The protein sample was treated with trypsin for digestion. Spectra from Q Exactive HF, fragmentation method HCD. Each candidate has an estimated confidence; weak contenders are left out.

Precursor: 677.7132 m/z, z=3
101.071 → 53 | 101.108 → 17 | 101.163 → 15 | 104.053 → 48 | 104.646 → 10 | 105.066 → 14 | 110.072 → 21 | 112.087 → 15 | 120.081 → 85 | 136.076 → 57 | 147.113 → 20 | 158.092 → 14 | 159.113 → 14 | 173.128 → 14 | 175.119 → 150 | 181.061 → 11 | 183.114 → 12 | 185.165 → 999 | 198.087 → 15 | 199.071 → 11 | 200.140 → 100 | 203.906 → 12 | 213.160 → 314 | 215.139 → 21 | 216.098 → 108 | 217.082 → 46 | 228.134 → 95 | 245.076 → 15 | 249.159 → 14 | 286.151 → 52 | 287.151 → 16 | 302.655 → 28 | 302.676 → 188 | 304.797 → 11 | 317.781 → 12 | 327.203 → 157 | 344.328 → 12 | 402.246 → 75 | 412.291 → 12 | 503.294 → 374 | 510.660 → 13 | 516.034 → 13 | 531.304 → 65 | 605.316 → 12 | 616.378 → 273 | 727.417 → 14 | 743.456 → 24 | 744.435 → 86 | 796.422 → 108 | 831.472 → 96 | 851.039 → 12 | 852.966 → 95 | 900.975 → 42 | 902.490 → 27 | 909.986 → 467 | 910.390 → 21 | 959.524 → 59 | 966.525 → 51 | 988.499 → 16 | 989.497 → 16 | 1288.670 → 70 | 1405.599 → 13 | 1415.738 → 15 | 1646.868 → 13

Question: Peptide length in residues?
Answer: Residue count: 18.

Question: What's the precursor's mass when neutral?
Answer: The expression (m/z − 1.00728) × 3 evaluates to 2030.118 Da.

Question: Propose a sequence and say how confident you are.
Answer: VINLFRPTMGASQITVQR
Confidence: firm, 99%

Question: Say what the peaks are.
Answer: 185.165 = a(2), 909.986 = y(16) 2+, 503.294 = y(4), 213.160 = b(2), 616.378 = y(5), 327.203 = b(3), 175.119 = y(1), 216.098 = internal SQ, 796.422 = y(14) 2+, 200.140 = internal IN-CO, 831.472 = y(7), 228.134 = internal IN, 852.966 = y(15) 2+, 744.435 = y(6), 120.081 = immonium F, 402.246 = y(3), 1288.670 = y(12), 531.304 = internal NLFR, 959.524 = y(9), 101.071 = immonium Q, 286.151 = y(2)-NH3, 966.525 = y(17) 2+, 104.053 = immonium M, 900.975 = y(16)-H2O 2+, 743.456 = b(6), 215.139 = internal IT, 198.087 = internal SQ-H2O, 112.087 = immonium R-NH3, 1415.738 = b(13), 727.417 = y(6)-NH3, 158.092 = y(1)-NH3

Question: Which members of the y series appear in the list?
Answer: y1, y3, y4, y5, y6, y7, y9, y12, y14, y15, y16 and y17.

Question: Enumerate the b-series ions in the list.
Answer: b2, b3, b6 and b13.

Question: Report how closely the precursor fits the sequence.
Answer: theoretical_mz=677.7104; error=+4.1 ppm.